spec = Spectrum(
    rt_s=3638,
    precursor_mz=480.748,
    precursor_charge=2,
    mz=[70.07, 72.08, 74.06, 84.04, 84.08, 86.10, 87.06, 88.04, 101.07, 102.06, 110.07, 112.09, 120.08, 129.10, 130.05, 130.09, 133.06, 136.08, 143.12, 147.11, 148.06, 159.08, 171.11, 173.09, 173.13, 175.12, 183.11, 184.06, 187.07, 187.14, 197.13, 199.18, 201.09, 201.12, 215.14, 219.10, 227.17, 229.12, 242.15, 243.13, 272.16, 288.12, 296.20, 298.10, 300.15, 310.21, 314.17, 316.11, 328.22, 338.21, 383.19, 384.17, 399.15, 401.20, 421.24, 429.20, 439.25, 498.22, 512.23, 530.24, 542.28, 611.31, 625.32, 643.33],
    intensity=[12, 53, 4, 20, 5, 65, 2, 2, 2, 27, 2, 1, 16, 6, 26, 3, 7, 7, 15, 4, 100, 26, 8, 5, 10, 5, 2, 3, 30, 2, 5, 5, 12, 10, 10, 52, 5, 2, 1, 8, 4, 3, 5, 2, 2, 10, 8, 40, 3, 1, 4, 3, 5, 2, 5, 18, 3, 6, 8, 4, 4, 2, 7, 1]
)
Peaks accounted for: 72.08 (imm V), 74.06 (imm T), 84.04 (imm E-H2O), 86.10 (imm L/I), 88.04 (a1), 102.06 (imm E), 130.05 (y1-H2O), 143.12 (internal VA-CO), 148.06 (y1), 159.08 (a2), 171.11 (internal VA), 173.13 (internal TV-CO), 183.11 (internal TV-H2O), 187.07 (b2), 187.14 (internal LT-CO), 197.13 (internal LT-H2O), 199.18 (internal LL-CO), 201.09 (y2-H2O), 201.12 (internal TV), 215.14 (internal LT), 219.10 (y2), 227.17 (internal LL), 243.13 (internal EL), 272.16 (internal TVA), 288.12 (a3), 298.10 (b3-H2O), 300.15 (y3-H2O), 310.21 (internal LLT-H2O), 314.17 (internal AEL), 316.11 (b3), 328.22 (internal LLT), 401.20 (y4-H2O), 429.20 (b4), 542.28 (b5), 625.32 (b6-H2O), 643.33 (b6)
Plausible peptides:
#1 DAELLTVAE (confidence 99%)
Mods: none | Elemental formula: C41H69N9O17 | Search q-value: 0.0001 | Protein: 40S ribosomal protein S21 (PTTT1_LOCUS33654, A0A8J9SAC0) | Organism: Phaeodactylum tricornutum | Stretches of unproven order: D1-A2

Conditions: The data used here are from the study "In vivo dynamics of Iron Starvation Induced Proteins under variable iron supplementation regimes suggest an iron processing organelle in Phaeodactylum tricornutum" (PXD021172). Sample origin: Phaeodactylum tricornutum. The sample: material: cells. Proteins were proteolysed with trypsin. The peptides were measured on Q Exactive Plus.